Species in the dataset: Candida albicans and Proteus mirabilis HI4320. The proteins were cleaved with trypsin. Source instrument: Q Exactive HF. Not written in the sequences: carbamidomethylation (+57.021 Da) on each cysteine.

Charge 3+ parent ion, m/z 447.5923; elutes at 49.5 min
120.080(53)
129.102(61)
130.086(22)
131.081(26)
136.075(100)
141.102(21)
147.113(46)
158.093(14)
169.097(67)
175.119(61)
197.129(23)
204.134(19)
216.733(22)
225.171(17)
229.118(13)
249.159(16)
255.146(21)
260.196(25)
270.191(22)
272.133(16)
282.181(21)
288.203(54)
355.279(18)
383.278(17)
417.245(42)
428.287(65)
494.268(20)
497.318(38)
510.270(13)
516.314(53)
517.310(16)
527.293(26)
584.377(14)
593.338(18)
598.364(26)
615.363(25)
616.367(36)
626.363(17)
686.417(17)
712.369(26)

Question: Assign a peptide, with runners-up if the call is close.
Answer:
1. QRLEQGLVELR, probability 99%

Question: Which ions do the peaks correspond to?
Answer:
y1-NH3: 158.093
y1: 175.119
b4-H2O++: 255.146
y2: 288.203
y3: 417.245
b4-NH3: 510.270
y4: 516.314
b4: 527.293
y6: 686.417
b6: 712.369
Likely also present: RLLNEEGVPAIK, 3+, precursor 446.93. Ions: y1 147.113, y2 260.196, b2 270.191, b3 383.278, y4 428.287, b4 497.318, y6 584.377, b5 626.363